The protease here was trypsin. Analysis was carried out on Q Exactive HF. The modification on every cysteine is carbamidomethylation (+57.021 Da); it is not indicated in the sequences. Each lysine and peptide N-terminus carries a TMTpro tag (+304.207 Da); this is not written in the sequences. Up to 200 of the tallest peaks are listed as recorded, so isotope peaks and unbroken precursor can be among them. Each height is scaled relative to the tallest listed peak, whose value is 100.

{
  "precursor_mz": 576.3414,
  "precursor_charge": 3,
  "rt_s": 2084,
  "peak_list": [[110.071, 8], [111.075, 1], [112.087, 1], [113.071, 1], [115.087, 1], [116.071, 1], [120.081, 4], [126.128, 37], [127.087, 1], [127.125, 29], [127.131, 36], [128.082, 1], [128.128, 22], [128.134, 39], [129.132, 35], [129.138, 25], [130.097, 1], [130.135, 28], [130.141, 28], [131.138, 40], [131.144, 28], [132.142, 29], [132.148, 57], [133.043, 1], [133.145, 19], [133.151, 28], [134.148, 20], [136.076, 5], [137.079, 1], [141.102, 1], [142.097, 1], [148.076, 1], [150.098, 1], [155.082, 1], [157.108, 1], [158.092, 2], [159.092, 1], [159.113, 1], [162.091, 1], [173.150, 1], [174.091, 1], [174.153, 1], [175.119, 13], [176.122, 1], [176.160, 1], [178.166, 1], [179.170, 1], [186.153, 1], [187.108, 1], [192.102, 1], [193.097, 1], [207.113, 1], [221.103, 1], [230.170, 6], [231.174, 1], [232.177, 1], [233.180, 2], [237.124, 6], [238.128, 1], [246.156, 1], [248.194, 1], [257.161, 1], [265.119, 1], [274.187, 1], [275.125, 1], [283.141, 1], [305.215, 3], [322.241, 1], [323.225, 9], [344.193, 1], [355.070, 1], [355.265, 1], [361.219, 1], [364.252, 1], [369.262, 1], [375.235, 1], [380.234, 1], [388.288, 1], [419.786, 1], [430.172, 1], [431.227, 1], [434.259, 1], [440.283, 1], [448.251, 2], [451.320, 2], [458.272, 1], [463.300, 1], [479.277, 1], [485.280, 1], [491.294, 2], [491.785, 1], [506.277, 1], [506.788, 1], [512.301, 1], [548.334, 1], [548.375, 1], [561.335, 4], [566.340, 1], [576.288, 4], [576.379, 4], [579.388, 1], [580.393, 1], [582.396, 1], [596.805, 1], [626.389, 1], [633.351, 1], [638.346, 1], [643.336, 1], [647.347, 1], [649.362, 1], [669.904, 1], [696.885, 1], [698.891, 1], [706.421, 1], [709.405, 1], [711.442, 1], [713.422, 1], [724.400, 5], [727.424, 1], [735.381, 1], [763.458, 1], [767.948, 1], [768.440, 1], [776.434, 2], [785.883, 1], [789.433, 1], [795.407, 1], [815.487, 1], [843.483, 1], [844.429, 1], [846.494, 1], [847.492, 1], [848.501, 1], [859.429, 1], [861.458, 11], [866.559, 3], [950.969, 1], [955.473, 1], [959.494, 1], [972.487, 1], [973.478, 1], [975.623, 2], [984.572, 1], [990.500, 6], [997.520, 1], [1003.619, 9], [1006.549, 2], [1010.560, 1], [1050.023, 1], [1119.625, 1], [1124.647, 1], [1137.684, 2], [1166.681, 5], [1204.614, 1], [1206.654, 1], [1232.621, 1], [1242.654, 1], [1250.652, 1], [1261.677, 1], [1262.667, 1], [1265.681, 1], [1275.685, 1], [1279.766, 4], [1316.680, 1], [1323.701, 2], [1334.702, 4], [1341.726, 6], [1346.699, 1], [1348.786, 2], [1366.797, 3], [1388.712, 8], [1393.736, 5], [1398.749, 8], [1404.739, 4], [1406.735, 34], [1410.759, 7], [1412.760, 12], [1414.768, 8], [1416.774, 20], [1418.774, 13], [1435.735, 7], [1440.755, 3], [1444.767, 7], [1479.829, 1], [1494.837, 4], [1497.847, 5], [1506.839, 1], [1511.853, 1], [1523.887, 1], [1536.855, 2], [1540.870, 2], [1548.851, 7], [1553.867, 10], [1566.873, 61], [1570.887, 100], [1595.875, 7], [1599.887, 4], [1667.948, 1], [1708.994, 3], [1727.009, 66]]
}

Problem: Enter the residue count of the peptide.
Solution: A total of 9 residues.

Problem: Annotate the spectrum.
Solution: 175.119 = y(1); 274.187 = y(2); 361.219 = y(3); 448.251 = y(4); 561.335 = y(5); 724.400 = y(6); 861.458 = y(7); 990.500 = y(8); 369.262 = b(1) 2+; 866.559 = b(2); 1003.619 = b(3); 1166.681 = b(4); 1279.766 = b(5); 1366.797 = b(6); 727.424 = b(7) 2+; 157.108 = y(1)-H2O; 158.092 = y(1)-NH3; 257.161 = y(2)-NH3; 344.193 = y(3)-NH3; 844.429 = y(7)-NH3; 972.487 = y(8)-H2O; 973.478 = y(8)-NH3; 1348.786 = b(6)-H2O; 767.948 = b(8)-H2O 2+; 768.440 = b(8)-NH3 2+; 975.623 = a(3); 1727.009 = p; 110.071 = imm(H); 112.087 = imm(R-NH3); 136.076 = imm(Y); 305.215 = cleaved tag; 126.128 = reporter ion; 127.125 = reporter ion; 127.131 = reporter ion; 128.128 = reporter ion; 128.134 = reporter ion; 129.132 = reporter ion; 129.138 = reporter ion; 130.135 = reporter ion; 130.141 = reporter ion; 131.138 = reporter ion; 131.144 = reporter ion; 132.142 = reporter ion; 132.148 = reporter ion; 133.145 = reporter ion; 133.151 = reporter ion; 134.148 = reporter ion; 111.075 = imm(H) isotope; 137.079 = imm(Y) isotope; 176.122 = y(1) isotope

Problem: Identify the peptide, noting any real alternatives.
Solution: KEHYLSSVR [99%]

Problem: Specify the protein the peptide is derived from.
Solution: Plexin-A1 (Plxna1, A0A8I6AGW9), residues 255 to 263.

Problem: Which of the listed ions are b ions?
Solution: b1, b2, b3, b4, b5, b6 and b7.

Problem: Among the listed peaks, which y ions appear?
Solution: y1, y2, y3, y4, y5, y6, y7 and y8.

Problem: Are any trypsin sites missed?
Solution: Yes: after K1 (1 in all).